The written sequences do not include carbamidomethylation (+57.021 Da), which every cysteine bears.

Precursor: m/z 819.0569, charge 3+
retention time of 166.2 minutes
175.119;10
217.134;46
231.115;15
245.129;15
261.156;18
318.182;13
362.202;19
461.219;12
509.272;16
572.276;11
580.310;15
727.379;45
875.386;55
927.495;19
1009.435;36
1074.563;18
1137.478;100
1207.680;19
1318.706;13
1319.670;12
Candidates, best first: {"RQDATSSEFDPFFSLFAFTNK": "99%"}
Formula: C113H159N27O35
Monoisotopic mass: 2454.1492 Da
Mass error: -0.1 ppm
Intensity explained: 74%
Bonds covered: 10 of 20
Taxon: Mus musculus
Measured neutral mass: 2454.149 Da
Residues whose order the peaks leave open: R1-T5, S6-E8, F9-D10, P11-F12, S14-L15, N20-K21
Marked peaks: 261.156: y2; 362.202: y3; 509.272: y4; 580.310: y5; 727.379: y6; 927.495: y8; 1074.563: y9; 572.276: b5; 875.386: b8; 1137.478: b10; 217.134: internal PF-CO; 245.129: internal PF

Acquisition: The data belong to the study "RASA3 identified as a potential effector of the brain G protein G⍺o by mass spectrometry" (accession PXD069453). The sample was taken from Mus musculus. The sample: material: whole brain lysate immunoprecipitate; treatment: anti-Gαo IP, GDP; dose: 100 µM nucleotide; extract: gel plug in-gel tryptic digest. Proteolysis was carried out with trypsin. The instrument in this experiment was Q Exactive Plus.